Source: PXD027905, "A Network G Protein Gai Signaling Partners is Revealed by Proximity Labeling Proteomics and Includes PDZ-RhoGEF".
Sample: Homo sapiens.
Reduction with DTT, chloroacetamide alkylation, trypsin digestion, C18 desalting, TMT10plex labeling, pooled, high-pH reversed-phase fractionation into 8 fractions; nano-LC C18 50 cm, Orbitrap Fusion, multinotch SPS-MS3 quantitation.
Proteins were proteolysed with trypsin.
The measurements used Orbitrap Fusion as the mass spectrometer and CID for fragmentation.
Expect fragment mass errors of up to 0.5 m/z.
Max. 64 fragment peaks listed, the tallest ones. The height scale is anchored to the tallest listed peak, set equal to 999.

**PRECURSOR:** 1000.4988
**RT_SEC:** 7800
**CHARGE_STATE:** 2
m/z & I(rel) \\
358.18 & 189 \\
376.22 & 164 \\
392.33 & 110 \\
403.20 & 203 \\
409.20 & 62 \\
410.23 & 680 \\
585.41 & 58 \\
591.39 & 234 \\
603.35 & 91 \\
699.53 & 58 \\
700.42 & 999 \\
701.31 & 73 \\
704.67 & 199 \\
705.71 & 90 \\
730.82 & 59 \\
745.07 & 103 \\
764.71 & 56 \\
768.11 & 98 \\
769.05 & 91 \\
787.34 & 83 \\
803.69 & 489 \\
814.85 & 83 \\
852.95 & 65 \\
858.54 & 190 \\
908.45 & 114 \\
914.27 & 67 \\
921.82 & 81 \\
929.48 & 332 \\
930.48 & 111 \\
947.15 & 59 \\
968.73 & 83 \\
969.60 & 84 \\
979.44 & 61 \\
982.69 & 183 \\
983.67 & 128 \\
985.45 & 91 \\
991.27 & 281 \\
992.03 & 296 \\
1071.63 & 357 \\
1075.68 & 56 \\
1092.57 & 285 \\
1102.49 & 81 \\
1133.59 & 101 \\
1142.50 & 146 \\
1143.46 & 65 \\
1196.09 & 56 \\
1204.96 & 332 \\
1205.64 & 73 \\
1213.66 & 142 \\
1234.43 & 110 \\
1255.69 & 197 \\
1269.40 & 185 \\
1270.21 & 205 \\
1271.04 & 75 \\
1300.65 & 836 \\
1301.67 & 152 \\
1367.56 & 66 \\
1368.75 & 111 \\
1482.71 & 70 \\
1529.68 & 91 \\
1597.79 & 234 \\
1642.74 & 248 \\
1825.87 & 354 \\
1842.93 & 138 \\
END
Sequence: [TMT6plex]-QLNDSAAYYLNDLDR
Est. probability: 99%
Mods: a TMT 6/10/11-plex tag on the N-terminus | Precursor mass error: -1.0 ppm | Cleavages seen: 13 of 14 | Neutral mass: 1998.983 Da | Order taken from the database: L13-D14
What each peak is:
- b4, 700.42
- y11, 1300.65
- y8, 1071.63
- b14, 1825.87
- b7, 929.48
- b8, 1092.57
- y14, 1642.74
- b12, 1597.79
- y3, 403.20
- b9, 1255.69
- b6, 858.54
- b1, 358.18
- y11 13C, 1301.67
- y9, 1142.50
- y10, 1213.66
- y7, 908.45
- b7 13C, 930.48
- b10, 1368.75
- y13, 1529.68
- b5, 787.34
- b4 13C, 701.31
- b11, 1482.71
- y9 13C, 1143.46
- b3, 585.41
- y12-H2O^2+, 699.53
- b8-NH3, 1075.68